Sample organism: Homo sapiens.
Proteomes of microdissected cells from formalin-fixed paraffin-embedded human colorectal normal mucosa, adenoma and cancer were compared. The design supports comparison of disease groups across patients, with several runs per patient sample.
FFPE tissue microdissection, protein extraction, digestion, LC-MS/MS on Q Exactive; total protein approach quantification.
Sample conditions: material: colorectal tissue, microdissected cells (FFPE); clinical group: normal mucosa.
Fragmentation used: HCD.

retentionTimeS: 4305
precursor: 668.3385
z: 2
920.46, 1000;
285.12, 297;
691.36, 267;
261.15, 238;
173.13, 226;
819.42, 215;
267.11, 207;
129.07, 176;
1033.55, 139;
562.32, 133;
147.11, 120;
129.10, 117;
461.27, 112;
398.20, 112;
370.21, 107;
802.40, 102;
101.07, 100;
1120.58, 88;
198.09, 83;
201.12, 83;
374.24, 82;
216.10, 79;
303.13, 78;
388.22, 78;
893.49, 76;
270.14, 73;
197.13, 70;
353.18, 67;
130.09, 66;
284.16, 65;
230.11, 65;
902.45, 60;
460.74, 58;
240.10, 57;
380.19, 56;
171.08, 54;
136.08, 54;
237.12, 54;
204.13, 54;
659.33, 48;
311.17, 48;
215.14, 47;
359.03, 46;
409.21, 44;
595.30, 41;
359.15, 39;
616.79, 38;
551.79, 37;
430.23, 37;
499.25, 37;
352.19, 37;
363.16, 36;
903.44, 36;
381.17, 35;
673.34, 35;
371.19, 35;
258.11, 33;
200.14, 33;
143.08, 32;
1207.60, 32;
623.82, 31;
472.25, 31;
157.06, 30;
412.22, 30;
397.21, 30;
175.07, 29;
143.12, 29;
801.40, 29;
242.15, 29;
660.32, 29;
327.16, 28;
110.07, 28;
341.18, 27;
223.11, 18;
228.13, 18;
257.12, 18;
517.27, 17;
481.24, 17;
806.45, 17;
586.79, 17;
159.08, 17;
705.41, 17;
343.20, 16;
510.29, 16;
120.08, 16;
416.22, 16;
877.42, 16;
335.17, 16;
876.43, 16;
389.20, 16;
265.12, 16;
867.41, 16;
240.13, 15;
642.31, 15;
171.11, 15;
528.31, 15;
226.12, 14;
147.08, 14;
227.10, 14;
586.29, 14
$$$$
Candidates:
- GASSITQETSLGGK [0.99]
Elemental formula: C54H94N16O23
Calculated mass: 1334.6678 Da
Mass error: -4.0 ppm
Taxon: Homo sapiens
Precursor neutral mass: 1334.662 Da
Stretches of unproven order: G1-A2
Fragment annotation: 147.11: y1, 204.13: y2, 261.15: y3, 374.24: y4, 461.27: y5, 562.32: y6, 691.36: y7, 819.42: y8, 920.46: y9, 460.74: y9^2, 1033.55: y10, 1120.58: y11, 1207.60: y12, 129.07: b2, 216.10: b3, 303.13: b4, 416.22: b5, 517.27: b6, 129.10: y1-18, 130.09: y1-17, 673.34: y7-18, 801.40: y8-18, 802.40: y8-17, 902.45: y9-18, 903.44: y9-17, 551.79: y11-18^2, 595.30: y12-18^2, 198.09: b3-18, 285.12: b4-18, 398.20: b5-18, 499.25: b6-18, 101.07: a2, 388.22: a5, 659.33: prec-18^2, 143.12: int LG-28, 147.08: int SS-28, 157.06: int SS-18, 159.08: int AS, 171.11: int LG, 173.13: int SI-28, 175.07: int SS, 197.13: int IT-18, 201.12: int SI, 215.14: int IT, 228.13: int LGG, 230.11: int TQ, 240.10: int QE-18, 258.11: int QE, 343.20: int ITQ, 359.15: int TQE, 389.20: int SSIT, 430.23: int SITQ